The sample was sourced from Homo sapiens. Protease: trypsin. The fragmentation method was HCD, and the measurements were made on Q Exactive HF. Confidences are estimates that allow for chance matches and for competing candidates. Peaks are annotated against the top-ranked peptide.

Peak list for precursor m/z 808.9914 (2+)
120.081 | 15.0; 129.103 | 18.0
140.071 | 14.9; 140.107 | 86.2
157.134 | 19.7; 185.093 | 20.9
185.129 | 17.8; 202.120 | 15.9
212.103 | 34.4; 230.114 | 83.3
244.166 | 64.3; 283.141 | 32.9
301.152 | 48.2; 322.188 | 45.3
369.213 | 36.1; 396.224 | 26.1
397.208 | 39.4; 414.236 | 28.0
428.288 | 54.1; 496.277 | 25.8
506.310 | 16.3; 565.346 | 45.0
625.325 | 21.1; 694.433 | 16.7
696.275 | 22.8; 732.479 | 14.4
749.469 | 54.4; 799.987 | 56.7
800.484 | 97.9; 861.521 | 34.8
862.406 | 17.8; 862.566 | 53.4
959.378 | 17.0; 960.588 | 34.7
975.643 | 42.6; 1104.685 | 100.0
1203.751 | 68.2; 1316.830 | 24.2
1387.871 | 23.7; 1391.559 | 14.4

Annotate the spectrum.
244.166: y2 +PK
428.288: y3 +K(prop)
565.346: y4 +H
749.469: y5 +K(prop)
975.643: y7 +LL
1104.685: y8 +E
1203.751: y9 +V
1316.830: y10 +L
1387.871: y11 +A
694.433: y11^2+
230.114: b2 +QT
301.152: b3 +A
414.236: b4 +L
129.103: y1-18
212.103: b2-18
283.141: b3-18
396.224: b4-18
397.208: b4-17
496.277: b5-17
625.325: b6-17
202.120: a2
799.987: p-18^2+
800.484: p-17^2+
157.134: internal AL-28
185.129: internal AL
322.188: internal K(prop)H
506.310: internal K(prop)HK(prop)

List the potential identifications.
QTALVELLK(prop)HK(prop)PK
P(correct): 0.90

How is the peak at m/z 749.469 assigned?
m/z 749.469 = y5; the last 5 residues (KHKPK), charge 1+.

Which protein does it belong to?
Albumin (ALB, P02769, Bos taurus), residues 549 to 561.

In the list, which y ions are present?
y2, y3, y4, y5, y7, y8, y9, y10 and y11.

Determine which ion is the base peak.
Peak m/z 1104.685 -> y8: the last 8 residues (ELLKHKPK), charge 1+.